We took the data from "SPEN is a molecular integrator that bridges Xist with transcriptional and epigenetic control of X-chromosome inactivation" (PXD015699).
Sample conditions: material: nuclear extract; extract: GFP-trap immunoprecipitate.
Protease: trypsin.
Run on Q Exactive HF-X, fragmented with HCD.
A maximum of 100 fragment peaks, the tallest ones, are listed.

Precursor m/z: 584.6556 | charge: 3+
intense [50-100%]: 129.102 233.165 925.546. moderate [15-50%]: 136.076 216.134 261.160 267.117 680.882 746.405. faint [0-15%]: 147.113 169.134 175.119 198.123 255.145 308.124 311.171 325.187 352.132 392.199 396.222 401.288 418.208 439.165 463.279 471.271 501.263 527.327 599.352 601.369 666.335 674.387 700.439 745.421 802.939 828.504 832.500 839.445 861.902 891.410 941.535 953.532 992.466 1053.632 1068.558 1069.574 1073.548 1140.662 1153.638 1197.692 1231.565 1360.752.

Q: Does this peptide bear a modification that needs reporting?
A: The answer is no.

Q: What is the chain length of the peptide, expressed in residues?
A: 15 amino acid residues.

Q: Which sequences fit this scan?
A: FLMYGSKPQVAEIIR (very high)

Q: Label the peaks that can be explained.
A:
ion	m/z
y8	925.546
a2	233.165
b2	261.160
y12++	680.882
y13++	746.405
imm(Y)	136.076
internal SK	216.134
y11++	599.352
y1	175.119
y5	601.369
internal SK-H2O	198.123
y8++	463.279
y9++	527.327
y6	700.439
y11	1197.692
internal MYG	352.132
y7	828.504
y3	401.288
internal YGS	308.124
y9	1053.632
internal MYGS	439.165
internal PQV	325.187
internal PQVA	396.222
y14++	802.939
b3	392.199
y10	1140.662
y12	1360.752